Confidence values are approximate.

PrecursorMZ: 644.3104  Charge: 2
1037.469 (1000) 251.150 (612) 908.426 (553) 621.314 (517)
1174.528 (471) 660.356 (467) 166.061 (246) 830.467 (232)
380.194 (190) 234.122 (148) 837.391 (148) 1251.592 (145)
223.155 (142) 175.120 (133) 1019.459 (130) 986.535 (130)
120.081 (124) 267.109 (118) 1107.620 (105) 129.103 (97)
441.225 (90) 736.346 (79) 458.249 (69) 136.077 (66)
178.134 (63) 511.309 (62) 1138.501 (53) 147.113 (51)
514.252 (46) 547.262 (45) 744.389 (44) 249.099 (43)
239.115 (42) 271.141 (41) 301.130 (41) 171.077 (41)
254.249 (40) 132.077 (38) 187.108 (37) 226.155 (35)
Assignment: LHEATDYPWR
Match probability: 99%
Elemental formula: C59H82N16O17
Share of listed intensity explained: 65%
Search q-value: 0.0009
Organism: Homo sapiens
Precursor neutral mass: 1286.606 Da
Assignments:
1037.469 (1000)(y_8) 251.150 (612)(b_2) 908.426 (553)(y_7) 621.314 (517)(y_4)
1174.528 (471)(y_9) 660.356 (467)(none) 166.061 (246)(none) 830.467 (232)(none)
380.194 (190)(b_3) 234.122 (148)(none) 837.391 (148)(y_6) 1251.592 (145)(none)
223.155 (142)(a_2) 175.120 (133)(y_1) 1019.459 (130)(y_8-H2O) 986.535 (130)(none)
120.081 (124)(none) 267.109 (118)(internal HE) 1107.620 (105)(none) 129.103 (97)(none)
441.225 (90)(y_3-NH3) 736.346 (79)(y_5) 458.249 (69)(y_3) 136.077 (66)(imm. Y)
178.134 (63)(none) 511.309 (62)(none) 1138.501 (53)(none) 147.113 (51)(none)
514.252 (46)(none) 547.262 (45)(none) 744.389 (44)(none) 249.099 (43)(internal HE-H2O)
239.115 (42)(internal HE-CO) 271.141 (41)(none) 301.130 (41)(none) 171.077 (41)(none)
254.249 (40)(none) 132.077 (38)(none) 187.108 (37)(none) 226.155 (35)(none)

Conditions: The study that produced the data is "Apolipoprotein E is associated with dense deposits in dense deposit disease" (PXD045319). The sample was obtained from Homo sapiens. Experimental condition: material: laser-microdissected glomeruli (FFPE kidney biopsy). The protease here was trypsin.